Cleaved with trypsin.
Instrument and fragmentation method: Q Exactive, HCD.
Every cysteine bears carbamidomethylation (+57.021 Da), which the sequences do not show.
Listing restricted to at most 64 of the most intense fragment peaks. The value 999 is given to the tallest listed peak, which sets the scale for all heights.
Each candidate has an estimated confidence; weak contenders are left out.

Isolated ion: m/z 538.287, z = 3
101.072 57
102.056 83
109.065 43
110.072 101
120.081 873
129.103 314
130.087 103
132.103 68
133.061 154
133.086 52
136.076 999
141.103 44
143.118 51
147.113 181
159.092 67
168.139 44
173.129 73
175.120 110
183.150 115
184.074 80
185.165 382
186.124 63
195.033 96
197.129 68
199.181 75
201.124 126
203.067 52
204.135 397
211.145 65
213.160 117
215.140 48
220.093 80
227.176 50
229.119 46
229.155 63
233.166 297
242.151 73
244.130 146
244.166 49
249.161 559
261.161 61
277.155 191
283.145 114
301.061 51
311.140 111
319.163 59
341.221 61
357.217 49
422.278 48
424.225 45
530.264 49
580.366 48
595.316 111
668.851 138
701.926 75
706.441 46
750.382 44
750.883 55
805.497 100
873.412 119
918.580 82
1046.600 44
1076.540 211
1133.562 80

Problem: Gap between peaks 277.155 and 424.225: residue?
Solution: A residue mass of 147.068, that of phenylalanine (F), matches the observed gap of 147.070.

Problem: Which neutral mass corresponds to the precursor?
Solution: From (m/z − 1.00728) × 3 we get 1611.839 Da.

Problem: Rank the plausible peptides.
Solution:
#1 LYFLPDRFELDGK [99%]

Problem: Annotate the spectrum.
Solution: 147.11 is y1, 204.14 is y2, 319.16 is y3, 1076.54 is y9, 595.32 is y10^2, 668.85 is y11^2, 750.38 is y12^2, 277.16 is b2, 424.23 is b3, 129.10 is y1-H2O, 130.09 is y1-NH3, 186.12 is y2-H2O, 530.26 is y9-NH3^2, 249.16 is a2, 183.15 is int(LP-CO), 201.12 is int(LD-CO), 211.15 is int(LP), 229.12 is int(LD), 233.17 is int(FL-CO), 261.16 is int(FL), 283.15 is int(YF-CO), 311.14 is int(YF), 102.06 is Imm-E, 120.08 is Imm-F, 136.08 is Imm-Y, 750.88 is y12^2 13C
Probably mixed in: VISGVLQLGNIVFKK (3+, m/z 539.01): 213.16 is b2, 357.22 is b4, 422.28 is y3, 805.50 is y7, 918.58 is y8